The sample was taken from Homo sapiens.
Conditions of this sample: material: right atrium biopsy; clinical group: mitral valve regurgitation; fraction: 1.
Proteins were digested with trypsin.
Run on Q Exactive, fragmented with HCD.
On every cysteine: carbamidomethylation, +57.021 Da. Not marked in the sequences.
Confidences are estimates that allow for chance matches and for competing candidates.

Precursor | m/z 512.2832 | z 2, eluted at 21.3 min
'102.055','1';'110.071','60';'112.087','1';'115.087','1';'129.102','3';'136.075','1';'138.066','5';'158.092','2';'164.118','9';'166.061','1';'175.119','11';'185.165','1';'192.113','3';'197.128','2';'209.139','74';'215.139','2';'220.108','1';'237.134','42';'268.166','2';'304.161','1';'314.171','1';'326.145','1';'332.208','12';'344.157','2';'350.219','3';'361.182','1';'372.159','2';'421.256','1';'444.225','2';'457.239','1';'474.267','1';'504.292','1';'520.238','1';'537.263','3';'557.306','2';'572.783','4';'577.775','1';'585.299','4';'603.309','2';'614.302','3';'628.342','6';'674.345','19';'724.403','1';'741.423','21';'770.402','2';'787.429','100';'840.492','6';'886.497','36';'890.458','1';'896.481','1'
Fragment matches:
y1 +R	175.119
y2 +E	304.161
y3 +G	361.182
y4 +L	474.267
y5 +T(+27.99)	603.309
y6 +A	674.345
y7 +L	787.429
y8 +V	886.497
b2 +HV	237.134
b3 +L	350.219
b4 +A	421.256
y1-NH3	158.092
y3-NH3	344.157
y4-NH3	457.239
y5-H2O	585.299
y7-NH3	770.402
b3-H2O	332.208
a2	209.139
int. LAT(+27.99)	314.171
Imm-E	102.055
Imm-H	110.071
Imm-R-NH3	112.087
Suggested sequence: HVLAT(+27.99)LGER
Confidence: 90%
Mods: formylation on T5; Elemental formula: C44H74N14O14; Error: +0.9 ppm; Explained intensity: 81%; Bond coverage: 8 of 8; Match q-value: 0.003; Species: Homo sapiens